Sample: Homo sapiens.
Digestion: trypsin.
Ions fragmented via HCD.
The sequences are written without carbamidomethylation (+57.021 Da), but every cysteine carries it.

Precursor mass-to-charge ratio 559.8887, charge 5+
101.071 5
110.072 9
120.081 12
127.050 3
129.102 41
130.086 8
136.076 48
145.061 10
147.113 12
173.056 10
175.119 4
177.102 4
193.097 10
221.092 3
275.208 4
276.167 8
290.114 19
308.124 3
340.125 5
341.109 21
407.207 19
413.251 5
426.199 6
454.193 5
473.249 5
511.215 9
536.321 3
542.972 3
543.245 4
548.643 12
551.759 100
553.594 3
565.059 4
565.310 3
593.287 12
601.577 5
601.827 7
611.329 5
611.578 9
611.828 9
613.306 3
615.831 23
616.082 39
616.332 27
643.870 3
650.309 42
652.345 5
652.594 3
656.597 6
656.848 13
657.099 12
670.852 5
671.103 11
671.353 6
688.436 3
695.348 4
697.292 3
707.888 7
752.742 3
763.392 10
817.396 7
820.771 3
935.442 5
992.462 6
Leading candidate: N(+0.98)GYGFINRNDTKEDVFVHQTAIKK
P(correct): 85%
PTMs: deamidation on N1; Precursor mass error: +1.2 ppm; Bonds covered: 10 of 23; Order not shown by the fragments: N1-G2, G4-F5, I6-D10, T11-K12, E13-V15, F16-V17, Q19-I22
Fragment assignments: 147.11 = y1; 275.21 = y2; 688.44 = y6; 413.25 = y7²⁺; 536.32 = y9²⁺; 707.89 = y12²⁺; 548.64 = y14³⁺; 752.74 = y19³⁺; 820.77 = y21³⁺; 173.06 = b2; 129.10 = y1-H2O; 130.09 = y1-NH3; 145.06 = a2; 308.12 = a3; 101.07 = imm. Q; 110.07 = imm. H; 120.08 = imm. F; 136.08 = imm. Y